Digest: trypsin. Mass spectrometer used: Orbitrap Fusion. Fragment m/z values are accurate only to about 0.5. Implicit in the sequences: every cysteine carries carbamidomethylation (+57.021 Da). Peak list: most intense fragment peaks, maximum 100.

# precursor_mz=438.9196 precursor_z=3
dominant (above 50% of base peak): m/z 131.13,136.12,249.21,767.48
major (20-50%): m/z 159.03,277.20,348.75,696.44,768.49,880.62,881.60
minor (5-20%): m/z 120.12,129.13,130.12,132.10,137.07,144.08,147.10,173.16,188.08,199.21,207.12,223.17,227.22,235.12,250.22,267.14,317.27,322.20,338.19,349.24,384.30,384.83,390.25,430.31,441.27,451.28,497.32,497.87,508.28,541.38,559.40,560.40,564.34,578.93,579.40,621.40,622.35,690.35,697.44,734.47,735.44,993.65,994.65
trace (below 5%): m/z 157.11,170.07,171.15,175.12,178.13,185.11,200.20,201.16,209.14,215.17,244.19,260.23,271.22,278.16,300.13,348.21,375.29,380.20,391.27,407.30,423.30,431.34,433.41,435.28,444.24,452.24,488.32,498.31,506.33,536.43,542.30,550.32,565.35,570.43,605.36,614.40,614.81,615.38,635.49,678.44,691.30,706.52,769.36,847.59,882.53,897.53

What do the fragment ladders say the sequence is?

For precursor m/z 438.9196 and charge 3+: neutral mass 1313.737 Da.

With water plus a proton (19.018) as the starting point, the y ladder from the C-terminus reads:
y1 147.10: +128.08 = K/Q
y2 260.23: +113.13 = L/I
y3 317.27: +57.04 = G
y4 430.31: +113.04 = L/I
y5 559.40: +129.09 = E
y6 696.44: +137.04 = H
y7 767.48: +71.04 = A
y8 880.62: +113.14 = L/I
y9 993.65: +113.03 = L/I
Interval from the last y ion to the full peptide (MH+): 321.09 = unidentified residues

The b ladder begins at 1.007 (a proton) and is read from the N-terminus:
b2 159.03: +158.02 = a gap consistent with A + S, or G + T
b3 322.20: +163.17 = Y
b4 435.28: +113.08 = L/I

These steps get as far as (158.02 Da)YLLAHELGL(K/Q), leaving the gaps open. I and L are not distinguished.

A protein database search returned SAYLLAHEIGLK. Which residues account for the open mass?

158.02 = SA (calculated 158.069)
Its calculated mass is 1313.734 Da, and the precursor gives 1313.737.

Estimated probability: 99%
Identified fragments: {"y(1)-H2O+": 129.13, "y(1)-NH3+": 130.12, "a(2)+": 131.13, "imm Y": 136.12, "y(1)+": 147.10, "b(2)+": 159.03, "y(2)+": 260.23, "y(3)+": 317.27, "b(3)+": 322.20, "y(6)++": 348.75, "y(7)++": 384.30, "y(4)+": 430.31, "y(4)+ isotope": 431.34, "b(4)+": 435.28, "y(9)++": 497.32, "y(5)-H2O+": 541.38, "y(5)+": 559.40, "y(5)+ isotope": 560.40, "y(10)++": 578.93, "y(11)++": 614.40, "y(6)+": 696.44, "y(6)+ isotope": 697.44, "y(7)+": 767.48, "y(7)+ isotope": 768.49, "y(8)+": 880.62, "y(8)+ isotope": 881.60, "y(9)+": 993.65}